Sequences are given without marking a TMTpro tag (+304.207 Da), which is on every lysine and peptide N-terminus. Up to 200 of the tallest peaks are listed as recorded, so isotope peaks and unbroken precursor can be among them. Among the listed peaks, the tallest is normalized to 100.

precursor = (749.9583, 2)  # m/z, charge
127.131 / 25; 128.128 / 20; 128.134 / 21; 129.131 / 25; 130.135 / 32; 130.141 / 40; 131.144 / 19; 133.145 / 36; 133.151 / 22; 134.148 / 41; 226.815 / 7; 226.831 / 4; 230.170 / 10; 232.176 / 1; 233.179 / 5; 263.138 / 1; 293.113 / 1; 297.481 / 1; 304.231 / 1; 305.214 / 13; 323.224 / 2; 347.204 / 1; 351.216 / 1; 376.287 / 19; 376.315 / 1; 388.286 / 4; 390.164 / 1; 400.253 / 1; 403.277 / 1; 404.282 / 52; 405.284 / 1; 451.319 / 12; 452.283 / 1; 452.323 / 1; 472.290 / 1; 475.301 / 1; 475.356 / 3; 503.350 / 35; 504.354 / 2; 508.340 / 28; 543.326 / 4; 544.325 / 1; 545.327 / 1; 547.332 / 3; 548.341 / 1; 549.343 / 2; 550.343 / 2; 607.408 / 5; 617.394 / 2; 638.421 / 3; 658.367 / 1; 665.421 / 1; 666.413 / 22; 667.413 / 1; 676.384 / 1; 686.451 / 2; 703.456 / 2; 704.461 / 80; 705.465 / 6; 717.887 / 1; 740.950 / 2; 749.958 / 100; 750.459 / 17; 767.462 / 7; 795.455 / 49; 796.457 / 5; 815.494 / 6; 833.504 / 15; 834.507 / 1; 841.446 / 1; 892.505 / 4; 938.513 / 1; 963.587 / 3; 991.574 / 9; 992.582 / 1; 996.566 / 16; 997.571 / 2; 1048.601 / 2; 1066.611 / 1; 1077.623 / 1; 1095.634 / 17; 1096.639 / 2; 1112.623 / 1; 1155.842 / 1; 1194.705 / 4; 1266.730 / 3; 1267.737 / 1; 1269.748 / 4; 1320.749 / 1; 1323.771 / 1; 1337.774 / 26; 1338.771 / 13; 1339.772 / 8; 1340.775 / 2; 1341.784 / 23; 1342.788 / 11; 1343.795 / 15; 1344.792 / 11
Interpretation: VVYEPVGK (99%)
Chemical formula: C58[13C]14H117N11[15N]4O18
Theoretical neutral mass: 1497.9052 Da
Error: -2.1 ppm
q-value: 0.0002
Taxon: Bdellovibrio bacteriovorus
Measured neutral mass: 1497.902 Da
Residues the ladder does not order: none
Marked peaks: 127.13: reporter, 128.13: reporter, 128.13: reporter, 129.13: reporter, 130.14: reporter, 130.14: reporter, 131.14: reporter, 133.15: reporter, 133.15: reporter, 134.15: reporter, 263.14: int(VY), 293.11: int(YE), 305.21: whole tag, 376.29: a1, 390.16: int(YEP), 404.28: b1, 405.28: b1+i, 451.32: y1, 452.32: y1+i, 475.36: a2, 503.35: b2, 504.35: b2+i, 508.34: y2, 607.41: y3, 638.42: a3, 666.41: b3, 667.41: b3+i, 686.45: y4-18, 704.46: y4, 705.47: y4+i, 740.95: prec-18^2, 749.96: prec^2, 750.46: prec^2+i, 767.46: a4, 795.46: b4, 796.46: b4+i, 815.49: y5-18, 833.50: y5, 834.51: y5+i, 892.51: b5, 963.59: a6, 991.57: b6, 992.58: b6+i, 996.57: y6, 997.57: y6+i, 1048.60: b7, 1077.62: y7-18, 1095.63: y7, 1096.64: y7+i

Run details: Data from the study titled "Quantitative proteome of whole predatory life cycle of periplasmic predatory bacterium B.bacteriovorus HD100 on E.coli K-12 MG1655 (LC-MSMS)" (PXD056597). Sample: Bdellovibrio bacteriovorus HD100. Conditions of this sample: strain: HD100 and K-12 MG1655; material: cell pellet; genotype: wild type; medium: Ca/HEPES buffer. Protease used: trypsin. The instrument was Orbitrap Fusion Lumos.